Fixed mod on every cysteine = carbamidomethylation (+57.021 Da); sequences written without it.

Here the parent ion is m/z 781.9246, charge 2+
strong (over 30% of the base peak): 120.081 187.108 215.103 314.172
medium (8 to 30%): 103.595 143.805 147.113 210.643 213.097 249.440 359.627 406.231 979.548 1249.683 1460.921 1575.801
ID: DVVFGALEAALASATK (90%)
Mods: none
Elemental formula: C70H115N17O23
Theoretical neutral mass: 1561.8352 Da
Mass error: -0.3 ppm
Bonds covered: 4 of 15
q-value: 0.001
Source protein: Transcription termination/antitermination protein NusA (nusA, Q0K9B8)
Precursor neutral mass: 1561.835 Da
Residues the ladder does not order: D1-V2, F4-A12, S13-T15
Labelled peaks:
215.103 → b(2)
187.108 → a(2)
314.172 → b(3)
120.081 → imm. F
406.231 → y(4)
147.113 → y(1)
1249.683 → y(13)

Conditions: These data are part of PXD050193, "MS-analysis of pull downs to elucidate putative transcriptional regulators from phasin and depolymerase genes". Taxonomy: Cupriavidus necator H16. Promoter pull-down assays with crude protein extracts of a Ralstonia eutropha (Cupriavidus necator) H16-derived PHA copolymer-producing strain were used to find putative transcriptional regulators of the phasin gene phaP1 and the depolymerase genes phaZ3 and phaZ5. Extracts came from the growth phase (24 h, basal PHA) and the PHA-accumulation phase (72 h) on canola oil. Sample conditions: strain: Re2058/pCB113 (derived from H16); material: promoter pull-down eluate from crude protein extract; medium: mineral salts medium with canola oil and urea; treatment: promoter DNA pull-down. The enzyme used for digestion was trypsin. Instrument used: Q Exactive HF. The software merged each recognised isotope cluster into one peak at charge 1.